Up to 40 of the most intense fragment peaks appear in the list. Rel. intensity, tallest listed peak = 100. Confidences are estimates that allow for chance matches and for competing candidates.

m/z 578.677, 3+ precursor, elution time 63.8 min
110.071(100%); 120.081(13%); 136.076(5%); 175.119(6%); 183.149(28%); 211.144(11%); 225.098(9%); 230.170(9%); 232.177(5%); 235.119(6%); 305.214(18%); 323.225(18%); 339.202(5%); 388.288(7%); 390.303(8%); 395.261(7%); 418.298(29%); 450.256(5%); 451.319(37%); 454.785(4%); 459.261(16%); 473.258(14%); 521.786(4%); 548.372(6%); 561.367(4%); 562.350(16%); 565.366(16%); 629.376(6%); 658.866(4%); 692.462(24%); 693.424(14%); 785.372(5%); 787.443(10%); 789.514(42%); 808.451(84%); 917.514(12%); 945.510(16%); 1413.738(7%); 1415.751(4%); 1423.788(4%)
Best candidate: (+304.21)-IFQDHPLQK(+304.21) [0.99]
Modified residues: a TMTpro tag on the N-terminus and a TMTpro tag on K9; Formula: C68[13C]14H130N16[15N]4O20; Intensity explained: 80%; Backbone bonds with an ion: 7 of 8; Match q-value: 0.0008; Taxon: Homo sapiens; Order taken from the database: L7-Q8
Assignments: imm. H 110.071, b4 808.451, y4 789.514, y1 451.319, b1 418.298, int. PL-CO 183.149, y3 692.462, cleaved tag 305.214, y2-NH3 562.350, b5 945.510, b2 565.366, b5²⁺ 473.258, b3 693.424, imm. F 120.081, a5 917.514, int. PL 211.144, a1 390.303, y4²⁺ 395.261, int. HP 235.119, int. PLQ 339.202, b6²⁺ 521.786, y2-H2O 561.367, y8²⁺ 658.866

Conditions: Taxonomy: Homo sapiens. The digestion used trypsin. Acquisition details: instrument Orbitrap Exploris 480, fragmentation HCD.